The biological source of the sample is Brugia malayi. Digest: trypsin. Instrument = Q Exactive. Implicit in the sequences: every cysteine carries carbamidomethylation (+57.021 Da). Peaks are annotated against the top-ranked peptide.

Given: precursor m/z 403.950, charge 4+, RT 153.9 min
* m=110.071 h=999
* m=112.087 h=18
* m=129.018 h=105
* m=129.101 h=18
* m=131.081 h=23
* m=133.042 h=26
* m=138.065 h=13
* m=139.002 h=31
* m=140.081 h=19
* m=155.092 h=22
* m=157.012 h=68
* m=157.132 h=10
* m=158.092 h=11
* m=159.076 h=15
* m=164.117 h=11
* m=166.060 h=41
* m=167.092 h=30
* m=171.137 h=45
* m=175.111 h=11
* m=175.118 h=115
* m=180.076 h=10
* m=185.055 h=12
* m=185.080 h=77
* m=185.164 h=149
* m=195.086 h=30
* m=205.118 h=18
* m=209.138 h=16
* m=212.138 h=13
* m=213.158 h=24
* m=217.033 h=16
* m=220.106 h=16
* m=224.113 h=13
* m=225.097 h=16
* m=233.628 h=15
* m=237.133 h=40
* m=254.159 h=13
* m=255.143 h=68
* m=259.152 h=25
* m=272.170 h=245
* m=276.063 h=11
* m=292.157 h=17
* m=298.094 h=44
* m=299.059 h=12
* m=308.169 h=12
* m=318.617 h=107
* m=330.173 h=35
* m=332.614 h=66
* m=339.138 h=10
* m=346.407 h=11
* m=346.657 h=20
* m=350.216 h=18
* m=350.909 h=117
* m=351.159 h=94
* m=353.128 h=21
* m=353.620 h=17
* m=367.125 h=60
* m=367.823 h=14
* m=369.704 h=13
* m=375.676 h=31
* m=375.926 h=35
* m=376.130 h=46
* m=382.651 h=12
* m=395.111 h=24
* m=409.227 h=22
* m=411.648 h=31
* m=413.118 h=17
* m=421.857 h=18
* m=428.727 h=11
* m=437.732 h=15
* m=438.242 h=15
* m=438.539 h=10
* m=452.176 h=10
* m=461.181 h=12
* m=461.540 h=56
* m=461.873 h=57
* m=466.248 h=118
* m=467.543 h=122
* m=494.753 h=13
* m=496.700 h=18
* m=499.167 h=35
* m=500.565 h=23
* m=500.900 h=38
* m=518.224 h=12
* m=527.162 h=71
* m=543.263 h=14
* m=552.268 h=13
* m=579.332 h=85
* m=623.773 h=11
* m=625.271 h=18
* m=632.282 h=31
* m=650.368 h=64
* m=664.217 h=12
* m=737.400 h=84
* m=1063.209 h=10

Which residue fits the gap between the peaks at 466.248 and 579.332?
Observed difference: 113.084. Matching residue: leucine or isoleucine (L/I). Residue mass: 113.084.

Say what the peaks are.
y1 +R at 175.118; y2 +P at 272.170; y3 +H at 409.227; y3++ at 205.118; y4 +G at 466.248; y4++ at 233.628; y5 +L at 579.332; y6 +A at 650.368; y7 +S at 737.400; y8++ +H at 437.732; y8+++ at 292.157; y10++ +GG at 494.753; y10+++ at 330.173; y11++ +D at 552.268; y12++ +C at 632.282; y12+++ at 421.857; y13+++ +H at 467.543; y13++++ at 350.909; y14+++ +V at 500.565; y14++++ at 375.676; b2 +IV at 213.158; b3 +H at 350.216; b5 +CD at 625.271; y1-NH3 at 158.092; y2-H2O at 254.159; y2-NH3 at 255.143; y8-H2O++ at 428.727; y11-H2O++ at 543.263; y12-NH3++ at 623.773; a2 at 185.164; internal SA-CO at 131.081; internal SA at 159.076; internal GH-CO at 167.092; internal GH at 195.086; internal VH-CO at 209.138; internal HS at 225.097; internal VH at 237.133; internal CD at 276.063; internal HC at 298.094; internal LGH at 308.169; internal GGHS at 339.138; internal HCD at 413.118; imm. H at 110.071; imm. R-NH3 at 112.087; imm. C(cam) at 133.042; y13++++ M+1 at 351.159; y14++++ M+1 at 375.926; y14+++ M+1 at 500.900

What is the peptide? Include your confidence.
IVHCDGGHSALGHPR, high